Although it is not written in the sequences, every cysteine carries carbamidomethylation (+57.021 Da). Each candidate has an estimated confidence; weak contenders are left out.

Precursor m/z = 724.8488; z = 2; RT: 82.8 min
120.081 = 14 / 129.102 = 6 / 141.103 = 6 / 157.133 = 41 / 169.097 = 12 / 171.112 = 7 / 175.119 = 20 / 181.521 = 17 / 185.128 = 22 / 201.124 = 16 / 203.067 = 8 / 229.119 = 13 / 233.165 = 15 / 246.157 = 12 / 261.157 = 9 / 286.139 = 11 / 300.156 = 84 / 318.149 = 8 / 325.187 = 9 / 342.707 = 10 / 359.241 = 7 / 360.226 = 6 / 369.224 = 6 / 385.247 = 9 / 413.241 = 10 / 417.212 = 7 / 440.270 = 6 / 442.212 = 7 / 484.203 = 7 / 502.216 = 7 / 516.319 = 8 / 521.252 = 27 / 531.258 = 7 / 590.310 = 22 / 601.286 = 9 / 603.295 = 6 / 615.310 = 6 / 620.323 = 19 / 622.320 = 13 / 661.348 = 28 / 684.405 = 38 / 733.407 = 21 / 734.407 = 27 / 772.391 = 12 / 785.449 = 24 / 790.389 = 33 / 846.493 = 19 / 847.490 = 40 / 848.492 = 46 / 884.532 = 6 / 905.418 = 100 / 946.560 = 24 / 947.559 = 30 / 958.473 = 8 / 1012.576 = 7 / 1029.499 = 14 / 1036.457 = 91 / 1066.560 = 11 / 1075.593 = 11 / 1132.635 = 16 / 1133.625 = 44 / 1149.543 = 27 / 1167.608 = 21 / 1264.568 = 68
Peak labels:
* 175.12 = y1 +R
* 246.16 = y2 +A
* 359.24 = y3 +I
* 590.31 = y5 +CA
* 661.35 = y6 +A
* 790.39 = y7 +E
* 905.42 = y8 +D
* 1036.46 = y9 +M
* 1149.54 = y10 +L
* 1264.57 = y11 +D
* 185.13 = b2 +AI
* 300.16 = b3 +D
* 413.24 = b4 +L
* 157.13 = a2
* 385.25 = a4
* 201.12 = ID-CO internal
* 229.12 = ID internal
Suggested sequence: AIDLMDEACAIAR
Probability correct: 0.99
Elemental formula: C59H101N17O21S2
Theoretical neutral mass: 1447.6799 Da
Cleavages seen: 10 of 12
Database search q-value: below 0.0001
Species: Toxoplasma gondii
Neutral mass: 1447.683 Da
Residues the ladder does not order: A1-I2, C9-A10

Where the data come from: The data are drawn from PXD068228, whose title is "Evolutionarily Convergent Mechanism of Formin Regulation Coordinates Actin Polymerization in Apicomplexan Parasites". Sample organism: Toxoplasma gondii ME49. The sample: strain: ME49; extract: in-gel tryptic digest. Proteins were proteolysed with trypsin. Acquired on Orbitrap Eclipse.